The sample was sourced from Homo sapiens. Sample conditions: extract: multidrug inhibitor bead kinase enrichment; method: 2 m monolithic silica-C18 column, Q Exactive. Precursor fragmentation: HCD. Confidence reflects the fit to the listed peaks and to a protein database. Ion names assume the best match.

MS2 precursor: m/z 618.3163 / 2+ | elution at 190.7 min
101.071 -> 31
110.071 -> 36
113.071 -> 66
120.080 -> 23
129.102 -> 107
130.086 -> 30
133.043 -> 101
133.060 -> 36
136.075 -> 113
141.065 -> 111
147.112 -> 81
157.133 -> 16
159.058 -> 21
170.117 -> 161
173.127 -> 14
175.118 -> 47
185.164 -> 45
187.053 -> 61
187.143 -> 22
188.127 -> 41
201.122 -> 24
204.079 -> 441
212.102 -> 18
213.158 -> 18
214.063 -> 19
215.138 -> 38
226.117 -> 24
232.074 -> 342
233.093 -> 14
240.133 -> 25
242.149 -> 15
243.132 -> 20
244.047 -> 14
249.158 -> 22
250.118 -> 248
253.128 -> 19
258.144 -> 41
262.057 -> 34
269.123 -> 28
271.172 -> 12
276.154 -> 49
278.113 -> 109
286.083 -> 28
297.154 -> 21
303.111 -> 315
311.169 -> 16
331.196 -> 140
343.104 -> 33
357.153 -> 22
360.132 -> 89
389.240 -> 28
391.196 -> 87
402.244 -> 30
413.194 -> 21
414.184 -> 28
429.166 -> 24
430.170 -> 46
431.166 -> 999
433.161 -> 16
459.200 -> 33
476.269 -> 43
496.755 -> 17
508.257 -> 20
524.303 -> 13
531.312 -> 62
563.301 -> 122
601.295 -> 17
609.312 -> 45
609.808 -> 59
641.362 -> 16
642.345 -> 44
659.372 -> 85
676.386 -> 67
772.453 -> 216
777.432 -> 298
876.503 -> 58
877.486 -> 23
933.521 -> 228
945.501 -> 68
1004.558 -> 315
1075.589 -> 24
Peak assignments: {"129.102": "y1-H2O", "130.086": "y1-NH3", "133.043": "a1", "147.112": "y1", "173.127": "VT-CO internal", "187.143": "TI-CO internal", "201.122": "VT internal", "204.079": "a2", "214.063": "b2-H2O", "215.138": "TI internal", "232.074": "b2", "243.132": "IE internal", "258.144": "y2-H2O", "276.154": "y2", "303.111": "b3", "360.132": "b4", "389.240": "y3", "459.200": "b5", "476.269": "y4", "563.301": "y5", "609.312": "precursor-H2O^2", "609.808": "precursor-NH3^2", "676.386": "y6", "777.432": "y7", "876.503": "y8", "933.521": "y9", "1004.558": "y10", "1075.589": "y11"}
Proposed sequence: C(cam)AAGVTISSIEK
Estimated probability: 99%
Formula: C51H90N14O19S
Calculated monoisotopic mass: 1234.6227 Da
Precursor mass error: -3.8 ppm
Bonds covered: 11 of 11
Measured neutral mass: 1234.618 Da
Stretches of unproven order: none